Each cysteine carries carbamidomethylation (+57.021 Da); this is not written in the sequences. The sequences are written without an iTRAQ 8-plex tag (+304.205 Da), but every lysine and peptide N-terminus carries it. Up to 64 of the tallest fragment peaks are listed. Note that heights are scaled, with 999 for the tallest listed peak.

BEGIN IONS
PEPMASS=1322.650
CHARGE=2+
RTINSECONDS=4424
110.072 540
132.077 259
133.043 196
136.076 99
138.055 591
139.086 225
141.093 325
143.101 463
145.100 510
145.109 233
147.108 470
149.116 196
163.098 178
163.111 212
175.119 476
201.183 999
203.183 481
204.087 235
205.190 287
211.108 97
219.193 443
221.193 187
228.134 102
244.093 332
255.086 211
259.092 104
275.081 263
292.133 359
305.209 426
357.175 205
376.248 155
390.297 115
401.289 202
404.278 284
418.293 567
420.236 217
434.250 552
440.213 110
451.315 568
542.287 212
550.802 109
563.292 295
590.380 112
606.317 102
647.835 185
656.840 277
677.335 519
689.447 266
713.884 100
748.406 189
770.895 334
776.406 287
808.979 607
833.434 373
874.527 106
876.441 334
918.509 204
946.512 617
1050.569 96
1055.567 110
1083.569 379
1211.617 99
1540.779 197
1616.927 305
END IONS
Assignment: EENVGLHQTLDQTLNELNCI (probable, 90%)
Modifications: only the fixed ones
Elemental formula: C104[13C]7H182N31[15N]O40S
Share of listed intensity explained: 32%
Source protein: Tropomyosin alpha-4 chain (TPM4, P67936)
Residues: 229-248
Measured neutral mass: 2643.285 Da
Fragment assignments: 946.51 [b6], 434.25 [b1], 110.07 [H immonium], 677.34 [b3], 305.21 [whole tag], 1083.57 [b7], 833.43 [b5], 292.13 [y2], 876.44 [b13-H2O²⁺], 770.90 [b11²⁺], 563.29 [b2], 776.41 [b4], 357.18 [int LDQ], 1540.78 [b11], 133.04 [C(cam) immonium], 748.41 [a4], 1055.57 [a7], 1211.62 [b8]

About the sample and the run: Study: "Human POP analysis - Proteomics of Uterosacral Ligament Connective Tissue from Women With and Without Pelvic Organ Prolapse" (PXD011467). Taxon: Homo sapiens. Conditions of this sample: material: uterosacral ligament connective tissue. The proteins were cleaved with trypsin. Run on Q Exactive.